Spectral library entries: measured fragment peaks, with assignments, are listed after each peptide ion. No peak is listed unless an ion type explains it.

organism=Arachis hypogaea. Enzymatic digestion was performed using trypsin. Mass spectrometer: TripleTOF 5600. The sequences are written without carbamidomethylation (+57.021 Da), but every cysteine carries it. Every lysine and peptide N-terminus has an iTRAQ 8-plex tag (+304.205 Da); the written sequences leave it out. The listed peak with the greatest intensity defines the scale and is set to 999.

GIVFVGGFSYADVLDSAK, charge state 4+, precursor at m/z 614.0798
```text
419.255 999 <y5++>;
475.310 587 <b2+>;
574.391 519 <b3+>;
136.075 458 <imm(Y)>;
451.321 408 <y1+>;
721.454 376 <b4+>;
362.234 343 <b1+>;
305.216 180 <tag ion>;
820.506 178 <b5+>;
934.568 162 <b7+>;
724.429 161 <y4+>;
609.381 145 <y3+>;
447.308 130 <a2+>;
837.485 114 <y5+>;
1598.873 113 <b13-H2O+>;
305.202 102 <y3++>
```
Reliability: 99%

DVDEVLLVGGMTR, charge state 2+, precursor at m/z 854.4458
```text
1707.915 999 <precursor+>;
420.238 130 <b1+>;
1288.687 82 <y12+>;
1074.599 75 <y10+>;
634.333 60 <b3+>;
1189.622 36 <y11+>;
975.531 34 <b6+>;
521.251 32 <y5+>;
763.374 30 <b4+>;
862.441 28 <b5+>;
846.480 26 <y8+>;
1088.612 23 <b7+>;
733.401 22 <y7+>;
945.556 21 <y9+>;
620.317 18 <y6+>;
175.120 18 <y1+>;
519.305 17 <b2+>
```
Reliability: 99%

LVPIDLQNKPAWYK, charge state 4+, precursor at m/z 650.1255
```text
418.294 999 <b1+>;
517.362 975 <b2+>;
451.310 327 <y1+>;
326.172 277 <internal PID>;
305.210 245 <tag ion>;
842.522 212 <b5+>;
968.542 183 <y5+>;
159.091 175 <imm(W)>;
614.377 169 <y2+>;
141.101 142 <internal PA-CO>;
183.147 136 <internal PI-CO>;
136.076 130 <imm(Y)>;
390.310 82 <a1+>;
169.096 81 <internal PA>;
800.461 64 <y3+>;
489.376 62 <a2+>;
871.481 55 <y4+>;
567.301 53 <internal PIDLQ>;
1514.877 51 <y7+>;
211.143 49 <internal PI>;
1629.974 44 <b9+>;
547.342 43 <internal NK>;
681.351 35 <internal PIDLQN>;
355.171 33 <internal PAW>;
1400.826 31 <y6+>;
955.630 29 <b6+>;
1625.904 27 <y8-NH3+>;
614.411 26 <b3+>;
392.219 26 <y3-NH3++>;
727.511 23 <b4+>
```
Reliability: 99%